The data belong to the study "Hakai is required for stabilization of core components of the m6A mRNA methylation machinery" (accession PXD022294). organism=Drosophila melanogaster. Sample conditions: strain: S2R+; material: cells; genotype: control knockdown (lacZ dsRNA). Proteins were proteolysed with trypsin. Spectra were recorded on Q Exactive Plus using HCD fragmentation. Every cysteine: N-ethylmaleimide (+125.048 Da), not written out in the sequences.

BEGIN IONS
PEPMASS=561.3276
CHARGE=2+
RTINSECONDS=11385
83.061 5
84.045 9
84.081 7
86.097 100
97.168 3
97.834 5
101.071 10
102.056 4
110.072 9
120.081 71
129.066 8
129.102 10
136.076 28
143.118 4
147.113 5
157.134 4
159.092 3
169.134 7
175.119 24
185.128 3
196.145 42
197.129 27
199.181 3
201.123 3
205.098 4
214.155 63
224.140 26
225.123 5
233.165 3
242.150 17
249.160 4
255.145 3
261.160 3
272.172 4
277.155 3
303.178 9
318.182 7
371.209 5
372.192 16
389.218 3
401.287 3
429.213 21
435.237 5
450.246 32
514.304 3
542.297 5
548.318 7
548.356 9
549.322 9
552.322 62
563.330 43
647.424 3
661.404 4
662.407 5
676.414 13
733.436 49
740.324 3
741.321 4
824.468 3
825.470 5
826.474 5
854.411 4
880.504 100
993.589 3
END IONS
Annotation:
- y1, 175.119
- y2, 303.178
- y3, 450.246
- y4, 563.330
- y5, 676.414
- y6, 733.436
- y7, 880.504
- y8, 993.589
- b2, 242.150
- b3, 389.218
- b2-H2O, 224.140
- b2-NH3, 225.123
- b3-H2O, 371.209
- b3-NH3, 372.192
- b4-NH3, 429.213
- b5-NH3, 542.297
- a1, 101.071
- a2, 214.155
- prec-H2O^2, 552.322
- FG internal, 205.098
- IF-CO internal, 233.165
- IF internal, 261.160
- IFG internal, 318.182
- imm. Q-NH3, 84.045
- imm. L/I, 86.097
- imm. F, 120.081
Assignment: QIFGLLFQR (prob. 0.99)
Modifications: none | Formula: C54H84N14O12 | Precursor error: +1.2 ppm | Share of listed intensity explained: 73% | Backbone bonds with an ion: 8 of 8 | Source protein: Exportin-2 (Cse1, Q9XZU1) | Residues: 772-780 | Neutral mass: 1120.641 Da